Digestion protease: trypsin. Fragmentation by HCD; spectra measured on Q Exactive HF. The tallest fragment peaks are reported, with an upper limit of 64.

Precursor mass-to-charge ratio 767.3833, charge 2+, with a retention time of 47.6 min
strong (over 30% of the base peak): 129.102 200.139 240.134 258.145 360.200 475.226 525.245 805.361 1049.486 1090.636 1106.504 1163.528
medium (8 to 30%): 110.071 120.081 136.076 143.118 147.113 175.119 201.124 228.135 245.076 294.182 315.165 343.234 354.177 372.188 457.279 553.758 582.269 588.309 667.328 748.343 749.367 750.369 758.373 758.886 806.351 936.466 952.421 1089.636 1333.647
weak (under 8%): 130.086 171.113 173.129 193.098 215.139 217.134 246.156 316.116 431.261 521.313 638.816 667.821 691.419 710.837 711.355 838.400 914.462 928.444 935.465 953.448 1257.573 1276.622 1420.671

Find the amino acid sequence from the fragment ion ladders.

The precursor, m/z 767.3833 with charge state 2+, has neutral mass 1532.752 Da.

y series (read from the C-terminus; start 19.018, water plus a proton):
y1 175.119: +156.101 = R
y2 246.156: +71.037 = A
y3 360.200: +114.044 = N
y4 475.226: +115.026 = a mass that would fit D
y5 588.309: +113.083 = L/I
y6 748.343: +160.034 = C(+57.02)
y7 805.361: +57.018 = G
y8 952.421: +147.060 = F
y9 1049.486: +97.065 = P
y10 1106.504: +57.018 = G
y11 1163.528: +57.024 = G
y12 1276.622: +113.094 = L/I
y13 1333.647: +57.025 = G
y14 1420.671: +87.024 = S
From the last y ion up to MH+: 113.09 = L/I

From a start of one proton (1.007), the b ions read from the N-terminal end:
b2 201.124: +200.117 = a mass that would fit L/I + S, or T + V
b3 258.145: +57.021 = G

Combined: LSGLGGPFGC(+57.02)L[115.026]NAR. These steps give only the mass of each gap. L = Leu or Ile.

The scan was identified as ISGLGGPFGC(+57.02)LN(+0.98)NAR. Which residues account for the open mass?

N(+0.98) weighs 115.027, for the gap of 115.026.
Peptide mass: 1532.741 Da (calculated).

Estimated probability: 90%
Annotation:
  175.119 y(1)
  246.156 y(2)
  360.200 y(3)
  475.226 y(4)
  588.309 y(5)
  748.343 y(6)
  805.361 y(7)
  952.421 y(8)
  1049.486 y(9)
  525.245 y(9) 2+
  1106.504 y(10)
  553.758 y(10) 2+
  1163.528 y(11)
  582.269 y(11) 2+
  1276.622 y(12)
  638.816 y(12) 2+
  1333.647 y(13)
  667.328 y(13) 2+
  1420.671 y(14)
  710.837 y(14) 2+
  201.124 b(2)
  258.145 b(3)
  240.134 b(3)-H2O
  928.444 b(10)-H2O
  173.129 a(2)
  758.373 prec-H2O 2+
  143.118 int GL-CO
  171.113 int GL
  228.135 int GLG
  315.165 int SGLG
  120.081 immonium F